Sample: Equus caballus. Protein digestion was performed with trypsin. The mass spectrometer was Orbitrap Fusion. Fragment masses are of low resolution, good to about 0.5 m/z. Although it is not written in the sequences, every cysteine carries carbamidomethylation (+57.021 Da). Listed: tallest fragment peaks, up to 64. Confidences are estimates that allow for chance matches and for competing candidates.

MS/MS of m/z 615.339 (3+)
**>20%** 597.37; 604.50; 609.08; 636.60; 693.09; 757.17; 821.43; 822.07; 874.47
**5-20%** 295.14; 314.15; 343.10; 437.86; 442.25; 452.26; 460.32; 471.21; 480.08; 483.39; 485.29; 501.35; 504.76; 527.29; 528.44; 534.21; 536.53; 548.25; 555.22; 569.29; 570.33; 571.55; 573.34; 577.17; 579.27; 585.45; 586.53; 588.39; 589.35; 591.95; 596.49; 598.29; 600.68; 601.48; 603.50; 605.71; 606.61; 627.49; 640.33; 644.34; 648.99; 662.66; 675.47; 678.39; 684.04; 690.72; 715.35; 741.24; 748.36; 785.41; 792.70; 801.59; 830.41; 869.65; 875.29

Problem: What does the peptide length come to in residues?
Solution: 16 amino acid residues.

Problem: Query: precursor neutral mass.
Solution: Subtract 1.00728 from the m/z and multiply the result by 3: 1842.995 Da.

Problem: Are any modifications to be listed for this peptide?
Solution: No modifications to list.

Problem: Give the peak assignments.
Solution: 314.15 b3-H2O | 460.32 y4 | 480.08 y8++ | 536.53 y9++ | 548.25 y14+++ | 573.34 y5 or b5 | 636.60 y11++ or b11++ | 644.34 b6 | 684.04 b12-H2O++ or y12-H2O++ | 693.09 y12++ or b12++ | 757.17 y13++ | 821.43 y14++ | 830.41 y7

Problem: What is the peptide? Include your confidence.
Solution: DSEQIAELKQELVTLK (confident, 99%)

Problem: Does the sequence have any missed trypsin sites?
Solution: The number of missed sites is 1: after K9.